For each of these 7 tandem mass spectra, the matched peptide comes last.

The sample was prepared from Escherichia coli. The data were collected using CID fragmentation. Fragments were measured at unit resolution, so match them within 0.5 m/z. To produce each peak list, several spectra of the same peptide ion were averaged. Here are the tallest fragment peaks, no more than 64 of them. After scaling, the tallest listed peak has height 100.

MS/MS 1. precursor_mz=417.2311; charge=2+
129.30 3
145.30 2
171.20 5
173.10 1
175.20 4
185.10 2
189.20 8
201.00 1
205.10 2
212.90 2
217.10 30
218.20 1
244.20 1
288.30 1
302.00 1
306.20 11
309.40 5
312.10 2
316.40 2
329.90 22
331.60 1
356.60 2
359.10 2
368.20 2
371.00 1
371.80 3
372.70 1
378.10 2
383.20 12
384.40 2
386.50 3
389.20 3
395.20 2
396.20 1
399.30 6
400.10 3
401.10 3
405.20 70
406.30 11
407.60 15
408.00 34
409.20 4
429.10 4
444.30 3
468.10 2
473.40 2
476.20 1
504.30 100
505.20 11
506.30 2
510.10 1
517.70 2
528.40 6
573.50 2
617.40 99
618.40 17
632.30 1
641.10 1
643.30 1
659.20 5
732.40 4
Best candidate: TDIVVMR (confidence 99%)
Peak assignments: y(1) = 175.20, a(2) = 189.20, b(2) = 217.10, y(2) = 306.20, b(3)-H2O = 312.10, y(3) = 405.20, y(3) 13C = 406.30, p-H2O^2 = 408.00, b(4) = 429.10, y(4) = 504.30, y(4) 13C = 505.20, b(5) = 528.40, y(5) = 617.40, y(5) 13C = 618.40, b(6) = 659.20, y(6) = 732.40

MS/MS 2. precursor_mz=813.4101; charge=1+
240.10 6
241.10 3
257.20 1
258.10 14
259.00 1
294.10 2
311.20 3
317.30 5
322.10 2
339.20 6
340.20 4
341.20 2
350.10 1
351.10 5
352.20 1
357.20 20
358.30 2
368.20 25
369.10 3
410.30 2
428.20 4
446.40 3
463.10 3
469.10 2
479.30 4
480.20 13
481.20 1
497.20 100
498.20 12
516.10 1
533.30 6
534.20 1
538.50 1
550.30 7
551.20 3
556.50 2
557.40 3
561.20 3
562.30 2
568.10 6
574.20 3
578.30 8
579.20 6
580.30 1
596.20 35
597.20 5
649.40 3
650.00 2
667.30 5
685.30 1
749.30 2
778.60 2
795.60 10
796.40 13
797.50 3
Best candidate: Q(pyro)QQEVAK (confidence 99%)
Organism: Escherichia coli
Peak assignments: b(3) = 368.20, b(3) 13C = 369.10, b(4)-NH3 = 480.20, b(4)-NH3 13C = 481.20, b(4) = 497.20, b(4) 13C = 498.20, b(5)-H2O = 578.30, b(5) = 596.20, b(5) 13C = 597.20, p-NH3 = 796.40

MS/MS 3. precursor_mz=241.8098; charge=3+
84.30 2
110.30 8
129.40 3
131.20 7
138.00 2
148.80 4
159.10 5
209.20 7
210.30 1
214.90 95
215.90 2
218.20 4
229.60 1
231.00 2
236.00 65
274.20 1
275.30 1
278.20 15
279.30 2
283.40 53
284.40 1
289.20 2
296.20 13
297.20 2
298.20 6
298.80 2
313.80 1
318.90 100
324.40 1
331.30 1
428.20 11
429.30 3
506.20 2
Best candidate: SAHPLAK (confidence 99%)
Organism: Escherichia coli
Peak assignments: a(2) = 131.20, b(2) = 159.10, y(4)^2 = 214.90, y(2) = 218.20, p-H2O^3 = 236.00, b(3)-H2O = 278.20, y(5)^2 = 283.40, b(6)^2 = 289.20, b(3) = 296.20, y(6)^2 = 318.90, y(4) = 428.20, y(4) 13C = 429.30, b(5) = 506.20

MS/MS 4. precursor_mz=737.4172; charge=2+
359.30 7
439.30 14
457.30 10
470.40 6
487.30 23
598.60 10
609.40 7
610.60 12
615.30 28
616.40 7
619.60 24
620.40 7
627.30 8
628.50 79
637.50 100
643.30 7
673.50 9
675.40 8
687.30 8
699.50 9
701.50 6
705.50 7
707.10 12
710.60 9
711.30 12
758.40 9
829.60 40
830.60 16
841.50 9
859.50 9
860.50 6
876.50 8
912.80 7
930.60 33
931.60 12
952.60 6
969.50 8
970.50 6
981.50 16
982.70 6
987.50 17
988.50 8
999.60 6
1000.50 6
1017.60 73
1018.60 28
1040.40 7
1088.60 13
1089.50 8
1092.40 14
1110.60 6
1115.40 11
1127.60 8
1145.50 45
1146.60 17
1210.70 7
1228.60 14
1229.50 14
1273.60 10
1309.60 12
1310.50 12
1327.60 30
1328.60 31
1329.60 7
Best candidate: TVQGASTLTQQLVK (confidence 99%)
Organism: Escherichia coli
Peak assignments: y(3) = 359.30, b(5)-H2O = 439.30, b(5) = 457.30, y(4)-NH3 = 470.40, y(4) = 487.30, y(5) = 615.30, y(5) 13C = 616.40, b(7)-H2O = 627.30, y(12)-H2O^2 = 628.50, y(12)^2 = 637.50, b(8) = 758.40, y(7) = 829.60, y(7) 13C = 830.60, b(9)-H2O = 841.50, b(9) = 859.50, b(9) 13C = 860.50, y(8) = 930.60, y(8) 13C = 931.60, b(10)-H2O = 969.50, b(10) = 987.50, b(10) 13C = 988.50, y(9)-H2O = 999.60, y(9) = 1017.60, y(9) 13C = 1018.60, y(10) = 1088.60, y(10) 13C = 1089.50, b(11) = 1115.40, y(11)-H2O = 1127.60, y(11) = 1145.50, y(11) 13C = 1146.60, b(12)-H2O = 1210.70, b(12) = 1228.60, b(12) 13C = 1229.50, y(12) = 1273.60, b(13)-H2O = 1309.60, b(13)-H2O 13C = 1310.50, b(13) = 1327.60

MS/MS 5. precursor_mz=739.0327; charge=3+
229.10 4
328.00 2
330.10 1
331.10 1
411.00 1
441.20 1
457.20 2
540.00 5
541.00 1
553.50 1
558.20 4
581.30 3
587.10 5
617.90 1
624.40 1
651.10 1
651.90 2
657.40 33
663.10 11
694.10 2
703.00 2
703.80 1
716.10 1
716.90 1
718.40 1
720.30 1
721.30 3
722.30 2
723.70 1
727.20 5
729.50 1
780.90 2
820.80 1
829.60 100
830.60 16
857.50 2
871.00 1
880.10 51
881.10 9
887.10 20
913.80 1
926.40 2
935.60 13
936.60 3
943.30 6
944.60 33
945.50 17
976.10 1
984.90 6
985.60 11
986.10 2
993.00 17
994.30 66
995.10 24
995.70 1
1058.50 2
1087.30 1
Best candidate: VEVETPEENTGDVIGDLSRR (confidence 99%)
Organism: Escherichia coli
Peak assignments: b(2) = 229.10, b(4) = 457.20, b(5) = 558.20, y(16)^3 = 587.10, y(18)^3 = 663.10, y(15)^2 = 829.60, y(16)^2 = 880.10, y(17)-H2O^2 = 935.60, b(18)^2 = 943.30, y(17)^2 = 944.60, y(18)-H2O^2 = 984.90, y(18)^2 = 994.30

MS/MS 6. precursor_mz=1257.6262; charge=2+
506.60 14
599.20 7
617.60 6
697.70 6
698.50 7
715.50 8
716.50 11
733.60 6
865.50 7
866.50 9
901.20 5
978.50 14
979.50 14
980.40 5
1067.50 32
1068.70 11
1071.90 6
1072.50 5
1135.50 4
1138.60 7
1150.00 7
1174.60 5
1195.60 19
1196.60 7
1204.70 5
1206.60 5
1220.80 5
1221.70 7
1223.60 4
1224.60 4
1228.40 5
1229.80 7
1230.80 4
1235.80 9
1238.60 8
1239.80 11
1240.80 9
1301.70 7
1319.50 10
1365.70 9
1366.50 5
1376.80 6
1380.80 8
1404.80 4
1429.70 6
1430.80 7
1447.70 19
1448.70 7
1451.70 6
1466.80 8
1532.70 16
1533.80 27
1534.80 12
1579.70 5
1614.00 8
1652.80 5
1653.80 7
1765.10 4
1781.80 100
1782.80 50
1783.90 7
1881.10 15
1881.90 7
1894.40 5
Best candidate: TNGVYVVPAFTGLGAPYWDPYAR (confidence 99%)
Organism: Escherichia coli
Peak assignments: y(4) = 506.60, b(7)-H2O = 715.50, b(7)-NH3 = 716.50, b(7) = 733.60, y(8) = 1067.50, y(8) 13C = 1068.70, y(9) = 1138.60, y(10) = 1195.60, y(10) 13C = 1196.60, b(12) = 1206.60, b(13)-H2O = 1301.70, b(13) = 1319.50, y(12) = 1365.70, y(12) 13C = 1366.50, b(14) = 1376.80, b(15)-H2O = 1429.70, b(15)-NH3 = 1430.80, b(15) = 1447.70, y(13) = 1466.80, y(14) = 1614.00, y(16) = 1781.80, y(16) 13C = 1782.80, y(17) = 1881.10, y(17) 13C = 1881.90

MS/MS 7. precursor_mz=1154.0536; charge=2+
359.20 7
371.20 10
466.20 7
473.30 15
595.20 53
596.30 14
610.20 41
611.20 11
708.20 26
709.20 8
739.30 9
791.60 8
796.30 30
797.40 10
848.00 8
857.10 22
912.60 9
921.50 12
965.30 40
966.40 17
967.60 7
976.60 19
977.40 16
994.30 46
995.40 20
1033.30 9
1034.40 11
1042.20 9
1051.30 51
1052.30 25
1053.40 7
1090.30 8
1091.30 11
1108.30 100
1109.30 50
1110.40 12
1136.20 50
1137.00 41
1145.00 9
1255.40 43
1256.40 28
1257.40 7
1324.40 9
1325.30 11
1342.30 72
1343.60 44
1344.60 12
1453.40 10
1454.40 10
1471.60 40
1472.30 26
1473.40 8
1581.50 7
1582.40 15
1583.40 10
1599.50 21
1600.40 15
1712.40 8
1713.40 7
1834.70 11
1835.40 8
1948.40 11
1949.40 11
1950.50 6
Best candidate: Q(pyro)LLQELQESFGGPTGEHNSPR (confidence 99%)
Organism: Escherichia coli
Peak assignments: y(3) = 359.20, b(4) = 466.20, b(5) = 595.20, b(5) 13C = 596.30, y(5) = 610.20, y(5) 13C = 611.20, b(6) = 708.20, b(6) 13C = 709.20, y(6) = 739.30, y(7) = 796.30, y(7) 13C = 797.40, y(17)^2 = 921.50, b(8) = 965.30, b(8) 13C = 966.40, y(9) = 994.30, y(9) 13C = 995.40, b(9)-H2O = 1034.40, y(10) = 1051.30, b(9) = 1052.30, b(9) 13C = 1053.40, y(11)-H2O = 1090.30, y(11)-NH3 = 1091.30, y(11) = 1108.30, y(11) 13C = 1109.30, p-H2O^2 = 1145.00, y(12) = 1255.40, y(13)-H2O = 1324.40, y(13) = 1342.30, y(14)-H2O = 1453.40, y(14)-H2O 13C = 1454.40, y(14) = 1471.60, y(15)-H2O = 1581.50, y(15) = 1599.50, y(15) 13C = 1600.40, b(17) = 1834.70